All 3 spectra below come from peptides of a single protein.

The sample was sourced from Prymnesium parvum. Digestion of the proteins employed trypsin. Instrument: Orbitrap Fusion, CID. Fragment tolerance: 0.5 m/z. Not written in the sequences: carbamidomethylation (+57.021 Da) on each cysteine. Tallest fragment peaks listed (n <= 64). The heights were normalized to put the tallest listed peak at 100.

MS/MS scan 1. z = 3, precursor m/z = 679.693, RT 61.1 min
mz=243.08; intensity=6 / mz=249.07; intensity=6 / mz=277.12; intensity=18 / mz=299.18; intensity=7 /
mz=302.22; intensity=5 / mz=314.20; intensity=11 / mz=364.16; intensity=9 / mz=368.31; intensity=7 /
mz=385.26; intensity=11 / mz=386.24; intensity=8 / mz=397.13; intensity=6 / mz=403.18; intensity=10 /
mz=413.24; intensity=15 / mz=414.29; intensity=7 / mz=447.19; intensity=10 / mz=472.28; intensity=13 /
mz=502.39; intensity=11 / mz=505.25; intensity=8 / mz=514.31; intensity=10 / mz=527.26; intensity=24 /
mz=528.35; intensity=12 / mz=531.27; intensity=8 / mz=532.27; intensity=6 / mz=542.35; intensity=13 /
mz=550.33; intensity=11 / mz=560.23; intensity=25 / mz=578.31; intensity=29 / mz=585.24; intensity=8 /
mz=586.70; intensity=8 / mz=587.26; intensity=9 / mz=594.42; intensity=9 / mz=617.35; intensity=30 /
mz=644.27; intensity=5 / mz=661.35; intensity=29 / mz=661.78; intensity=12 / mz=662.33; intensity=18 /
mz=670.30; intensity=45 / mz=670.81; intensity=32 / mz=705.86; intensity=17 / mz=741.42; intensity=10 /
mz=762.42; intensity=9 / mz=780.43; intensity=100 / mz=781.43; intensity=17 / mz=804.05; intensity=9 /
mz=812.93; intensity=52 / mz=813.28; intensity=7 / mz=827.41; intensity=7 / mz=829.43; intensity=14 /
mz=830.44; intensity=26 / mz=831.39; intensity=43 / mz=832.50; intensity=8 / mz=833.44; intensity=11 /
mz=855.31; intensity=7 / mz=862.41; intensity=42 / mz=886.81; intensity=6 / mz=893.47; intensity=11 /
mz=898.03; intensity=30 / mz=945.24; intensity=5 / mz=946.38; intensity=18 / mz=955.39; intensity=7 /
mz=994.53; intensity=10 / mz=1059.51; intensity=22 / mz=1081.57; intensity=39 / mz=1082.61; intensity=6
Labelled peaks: 472.28 [y4], 585.24 [y5 +L], 829.43 [y7 +PF], 705.86 [y12 2+], 762.42 [y13 2+ +L], 812.93 [y14 2+ +T], 862.41 [y15 2+ +V], 898.03 [y16 2+ +A], 243.08 [b3 +GGQ], 314.20 [b4 +A], 413.24 [b5 +V], 514.31 [b6 +T], 946.38 [b18 2+], 804.05 [y14-H2O 2+], 385.26 [a5]
Best candidate: GGQAVTLSNDHKPFLPVEK, high, 99%

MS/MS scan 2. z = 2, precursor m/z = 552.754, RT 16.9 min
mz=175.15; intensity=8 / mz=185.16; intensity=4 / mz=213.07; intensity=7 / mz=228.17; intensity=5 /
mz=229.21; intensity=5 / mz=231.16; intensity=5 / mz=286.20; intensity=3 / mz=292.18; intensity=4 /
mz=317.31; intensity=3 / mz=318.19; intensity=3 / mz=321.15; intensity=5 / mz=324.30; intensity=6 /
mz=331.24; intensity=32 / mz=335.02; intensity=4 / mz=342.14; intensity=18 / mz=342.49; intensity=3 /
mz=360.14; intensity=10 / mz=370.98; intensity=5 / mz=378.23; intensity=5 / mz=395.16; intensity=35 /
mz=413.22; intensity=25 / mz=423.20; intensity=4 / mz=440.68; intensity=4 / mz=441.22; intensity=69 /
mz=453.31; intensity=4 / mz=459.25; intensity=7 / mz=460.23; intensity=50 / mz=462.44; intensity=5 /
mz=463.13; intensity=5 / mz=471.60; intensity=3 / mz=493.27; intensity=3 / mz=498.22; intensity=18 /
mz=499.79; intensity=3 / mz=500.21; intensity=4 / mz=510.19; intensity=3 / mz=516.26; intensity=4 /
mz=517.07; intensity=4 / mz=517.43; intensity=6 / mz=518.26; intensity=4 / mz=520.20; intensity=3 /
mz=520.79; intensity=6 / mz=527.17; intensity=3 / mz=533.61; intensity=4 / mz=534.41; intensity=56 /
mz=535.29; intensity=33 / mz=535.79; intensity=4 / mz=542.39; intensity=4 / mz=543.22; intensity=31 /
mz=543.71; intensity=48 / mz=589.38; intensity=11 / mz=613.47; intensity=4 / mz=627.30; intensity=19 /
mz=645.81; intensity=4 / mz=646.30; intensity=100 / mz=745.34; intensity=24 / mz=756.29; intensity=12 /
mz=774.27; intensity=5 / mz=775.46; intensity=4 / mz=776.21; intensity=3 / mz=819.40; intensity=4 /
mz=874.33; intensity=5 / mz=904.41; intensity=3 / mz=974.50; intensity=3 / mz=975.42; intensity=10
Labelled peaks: 331.24 [y3 +PSK], 460.23 [y4 +E], 589.38 [y5 +E], 646.30 [y6 +G], 745.34 [y7 +V], 874.33 [y8 +E], 975.42 [y9 +T], 231.16 [b2 +ET], 360.14 [b3 +E], 459.25 [b4 +V], 516.26 [b5 +G], 774.27 [b7 +EE], 213.07 [b2-H2O], 342.14 [b3-H2O], 441.22 [b4-H2O], 498.22 [b5-H2O], 627.30 [b6-H2O], 756.29 [b7-H2O], 543.71 [precursor-H2O 2+]
Best candidate: ETEVGEEPSK, high, 99%

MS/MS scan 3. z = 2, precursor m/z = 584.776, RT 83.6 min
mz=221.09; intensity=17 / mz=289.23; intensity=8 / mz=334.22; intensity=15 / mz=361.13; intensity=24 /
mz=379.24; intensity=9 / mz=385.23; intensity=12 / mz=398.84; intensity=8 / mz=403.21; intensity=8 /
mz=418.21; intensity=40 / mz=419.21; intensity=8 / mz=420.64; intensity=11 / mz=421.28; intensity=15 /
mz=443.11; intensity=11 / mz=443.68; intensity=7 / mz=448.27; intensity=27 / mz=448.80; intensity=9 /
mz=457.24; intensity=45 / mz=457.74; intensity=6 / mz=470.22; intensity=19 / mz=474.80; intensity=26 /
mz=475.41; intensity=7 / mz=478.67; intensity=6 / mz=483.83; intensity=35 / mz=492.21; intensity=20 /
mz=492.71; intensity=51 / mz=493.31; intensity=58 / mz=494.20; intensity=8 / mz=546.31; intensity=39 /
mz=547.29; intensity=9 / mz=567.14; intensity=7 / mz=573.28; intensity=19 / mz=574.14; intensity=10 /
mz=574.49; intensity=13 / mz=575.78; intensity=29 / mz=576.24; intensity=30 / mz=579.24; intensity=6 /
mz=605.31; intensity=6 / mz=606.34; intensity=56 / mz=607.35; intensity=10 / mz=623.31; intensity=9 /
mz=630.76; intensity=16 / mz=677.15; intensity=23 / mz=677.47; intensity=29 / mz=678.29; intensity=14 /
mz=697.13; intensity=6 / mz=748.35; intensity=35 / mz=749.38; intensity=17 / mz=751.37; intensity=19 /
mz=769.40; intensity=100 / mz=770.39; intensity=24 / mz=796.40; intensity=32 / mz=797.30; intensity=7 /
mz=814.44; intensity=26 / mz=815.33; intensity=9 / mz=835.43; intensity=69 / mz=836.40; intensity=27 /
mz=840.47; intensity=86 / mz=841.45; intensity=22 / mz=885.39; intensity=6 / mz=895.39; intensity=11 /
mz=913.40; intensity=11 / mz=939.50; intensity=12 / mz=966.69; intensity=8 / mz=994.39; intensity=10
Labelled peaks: 361.13 [y2 +WR], 418.21 [y3 +G], 546.31 [y4 +Q], 748.35 [y6 +AM], 835.43 [y7 +S], 474.80 [y8 2+ +L], 221.09 [b2 +YG], 334.22 [b3 +L], 421.28 [b4 +S], 492.21 [b5 +A], 623.31 [b6 +M], 751.37 [b7 +Q], 994.39 [b9 +GW], 403.21 [b4-H2O], 605.31 [b6-H2O], 576.24 [precursor-H2O 2+], 419.21 [y3 M+1], 547.29 [y4 M+1], 749.38 [y6 M+1], 836.40 [y7 M+1]
Best candidate: YGLSAMQGWR, high, 99%

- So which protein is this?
  PPM-type phosphatase domain-containing protein (AB1Y20_010151, A0AB34K2U0).

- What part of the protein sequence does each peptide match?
  ETEVGEEPSK (13-22), YGLSAMQGWR (26-35), GGQAVTLSNDHKPFLPVEK (156-174).

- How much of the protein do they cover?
  12% coverage, from 39 of 331 residues.